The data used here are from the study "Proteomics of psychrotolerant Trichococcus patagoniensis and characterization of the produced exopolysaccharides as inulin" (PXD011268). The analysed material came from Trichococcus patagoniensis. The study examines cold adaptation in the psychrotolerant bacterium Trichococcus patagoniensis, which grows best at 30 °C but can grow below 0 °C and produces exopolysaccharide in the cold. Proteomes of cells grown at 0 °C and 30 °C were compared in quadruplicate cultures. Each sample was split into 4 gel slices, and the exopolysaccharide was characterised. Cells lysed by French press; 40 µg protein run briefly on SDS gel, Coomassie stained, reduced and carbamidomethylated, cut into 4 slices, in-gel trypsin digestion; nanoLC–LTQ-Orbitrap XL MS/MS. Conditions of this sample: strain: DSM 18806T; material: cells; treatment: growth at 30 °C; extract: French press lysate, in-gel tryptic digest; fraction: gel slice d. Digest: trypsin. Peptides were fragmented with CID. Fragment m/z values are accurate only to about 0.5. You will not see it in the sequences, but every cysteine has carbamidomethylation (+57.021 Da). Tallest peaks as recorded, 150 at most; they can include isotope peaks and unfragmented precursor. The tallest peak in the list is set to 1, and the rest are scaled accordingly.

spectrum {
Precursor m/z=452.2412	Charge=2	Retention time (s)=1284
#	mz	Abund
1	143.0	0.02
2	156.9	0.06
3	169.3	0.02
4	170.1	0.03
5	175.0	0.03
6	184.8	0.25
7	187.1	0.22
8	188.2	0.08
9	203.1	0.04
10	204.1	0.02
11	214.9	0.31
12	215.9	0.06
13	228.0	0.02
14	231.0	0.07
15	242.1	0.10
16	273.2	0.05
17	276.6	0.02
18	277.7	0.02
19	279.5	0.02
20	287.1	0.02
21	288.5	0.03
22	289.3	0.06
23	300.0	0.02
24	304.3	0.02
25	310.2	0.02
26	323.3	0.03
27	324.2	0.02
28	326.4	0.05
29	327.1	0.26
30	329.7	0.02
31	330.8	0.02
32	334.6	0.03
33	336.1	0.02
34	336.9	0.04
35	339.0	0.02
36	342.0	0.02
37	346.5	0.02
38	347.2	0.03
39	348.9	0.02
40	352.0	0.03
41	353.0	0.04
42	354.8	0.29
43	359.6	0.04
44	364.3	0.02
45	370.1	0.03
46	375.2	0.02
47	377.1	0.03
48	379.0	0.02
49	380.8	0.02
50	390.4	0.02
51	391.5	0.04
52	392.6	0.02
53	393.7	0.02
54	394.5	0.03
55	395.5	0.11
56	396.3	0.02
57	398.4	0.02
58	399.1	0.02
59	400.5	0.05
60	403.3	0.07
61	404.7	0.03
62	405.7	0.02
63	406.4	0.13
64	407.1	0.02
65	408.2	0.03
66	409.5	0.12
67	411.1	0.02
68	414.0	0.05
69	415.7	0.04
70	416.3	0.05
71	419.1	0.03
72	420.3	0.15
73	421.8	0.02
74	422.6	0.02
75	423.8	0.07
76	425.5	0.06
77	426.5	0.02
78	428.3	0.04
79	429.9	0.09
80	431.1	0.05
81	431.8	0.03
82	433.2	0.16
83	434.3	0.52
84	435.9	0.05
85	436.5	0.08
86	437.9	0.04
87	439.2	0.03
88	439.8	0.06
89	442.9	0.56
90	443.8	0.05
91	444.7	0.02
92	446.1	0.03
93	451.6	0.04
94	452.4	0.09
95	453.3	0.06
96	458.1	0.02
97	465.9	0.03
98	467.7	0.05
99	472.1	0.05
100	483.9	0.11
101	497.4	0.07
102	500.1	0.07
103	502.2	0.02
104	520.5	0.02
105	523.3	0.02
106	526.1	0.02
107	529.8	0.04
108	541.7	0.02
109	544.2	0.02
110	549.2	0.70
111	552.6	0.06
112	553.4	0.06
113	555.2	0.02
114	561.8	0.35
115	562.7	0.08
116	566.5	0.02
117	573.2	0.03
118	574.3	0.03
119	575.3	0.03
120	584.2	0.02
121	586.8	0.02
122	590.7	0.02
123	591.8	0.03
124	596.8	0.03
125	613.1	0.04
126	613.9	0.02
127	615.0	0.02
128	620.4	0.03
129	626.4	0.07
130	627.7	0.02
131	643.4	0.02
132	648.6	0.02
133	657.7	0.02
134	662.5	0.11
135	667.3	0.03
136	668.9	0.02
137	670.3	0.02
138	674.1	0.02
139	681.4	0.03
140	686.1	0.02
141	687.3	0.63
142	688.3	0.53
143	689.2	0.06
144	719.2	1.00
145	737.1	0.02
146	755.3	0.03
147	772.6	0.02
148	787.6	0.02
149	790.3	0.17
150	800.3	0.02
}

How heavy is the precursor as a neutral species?
Mass (neutral) 902.468 Da, computed as (m/z − 1.00728) × 2.

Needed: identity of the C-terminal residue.
Residue: arginine (R).

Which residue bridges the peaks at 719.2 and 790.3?
The difference is 71.1, which corresponds to alanine (A), residue mass 71.0.

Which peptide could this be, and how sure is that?
LAGIEMNR
Conf.: 0.99
Runners-up: none in contention

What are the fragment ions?
175.0 = y1, 420.3 = y3, 549.2 = y4, 662.5 = y5, 719.2 = y6, 790.3 = y7, 395.5 = y7^2, 184.8 = b2, 242.1 = b3, 483.9 = b5, 442.9 = precursor-H2O^2

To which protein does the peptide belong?
Large ribosomal subunit protein bL20 (rplT, A0A2T5IQY7), residues 85 to 92.

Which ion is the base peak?
Peak at m/z 719.2, assigned y6: the last 6 residues (GIEMNR), charge 1+.

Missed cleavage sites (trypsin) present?
It has none.

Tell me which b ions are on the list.
b2, b3 and b5.